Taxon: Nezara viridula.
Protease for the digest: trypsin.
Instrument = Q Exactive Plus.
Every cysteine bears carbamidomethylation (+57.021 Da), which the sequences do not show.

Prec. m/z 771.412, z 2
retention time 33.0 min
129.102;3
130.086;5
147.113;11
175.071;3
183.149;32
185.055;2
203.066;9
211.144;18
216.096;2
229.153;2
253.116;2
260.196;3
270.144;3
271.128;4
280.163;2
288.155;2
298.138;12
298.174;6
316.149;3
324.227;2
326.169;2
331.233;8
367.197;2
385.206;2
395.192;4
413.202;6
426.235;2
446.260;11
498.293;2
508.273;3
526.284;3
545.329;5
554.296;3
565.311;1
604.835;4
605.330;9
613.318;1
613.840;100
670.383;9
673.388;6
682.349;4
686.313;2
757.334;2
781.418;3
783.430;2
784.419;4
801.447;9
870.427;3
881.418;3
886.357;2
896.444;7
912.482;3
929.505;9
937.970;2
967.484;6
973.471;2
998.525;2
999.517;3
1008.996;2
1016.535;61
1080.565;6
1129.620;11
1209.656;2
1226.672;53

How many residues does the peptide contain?
Length: 14 residues.

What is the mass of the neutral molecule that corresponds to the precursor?
It is 1540.809 Da, since (m/z − 1.00728) × 2 gives that value.

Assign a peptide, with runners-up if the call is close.
N[Deamidated]SLPISQQQVDAIK - 0.99

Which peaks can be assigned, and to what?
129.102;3 y1-H2O
130.086;5 y1-NH3
147.113;11 y1
175.071;3 a2
183.149;32 internal LP-CO
185.055;2 b2-H2O
203.066;9 b2
211.144;18 internal LP
216.096;2 internal SQ
229.153;2 unassigned
253.116;2 unassigned
260.196;3 y2
270.144;3 unassigned
271.128;4 unassigned
280.163;2 internal SLP-H2O
288.155;2 a3
298.138;12 b3-H2O
298.174;6 internal SLP
316.149;3 b3
324.227;2 internal LPI
326.169;2 unassigned
331.233;8 y3
367.197;2 unassigned
385.206;2 a4
395.192;4 b4-H2O
413.202;6 b4
426.235;2 internal PISQ
446.260;11 y4
498.293;2 a5
508.273;3 b5-H2O
526.284;3 b5
545.329;5 y5
554.296;3 internal PISQQ
565.311;1 y10^2
604.835;4 y11-H2O^2
605.330;9 y11-NH3^2
613.318;1 b6
613.840;100 y11^2
670.383;9 y12^2
673.388;6 y6
682.349;4 internal PISQQQ
686.313;2 unassigned
757.334;2 unassigned
781.418;3 unassigned
783.430;2 y7-H2O
784.419;4 y7-NH3
801.447;9 y7
870.427;3 unassigned
881.418;3 unassigned
886.357;2 unassigned
896.444;7 unassigned
912.482;3 y8-NH3
929.505;9 y8
937.970;2 unassigned
967.484;6 unassigned
973.471;2 unassigned
998.525;2 y9-H2O
999.517;3 y9-NH3
1008.996;2 unassigned
1016.535;61 y9
1080.565;6 unassigned
1129.620;11 y10
1209.656;2 y11-NH3
1226.672;53 y11

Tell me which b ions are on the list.
b2, b3, b4, b5 and b6.

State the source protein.
Carbonic anhydrase (NEZAVI_LOCUS622, A0A9P0E6A7), residues 215 to 228.

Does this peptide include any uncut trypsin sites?
No missed sites.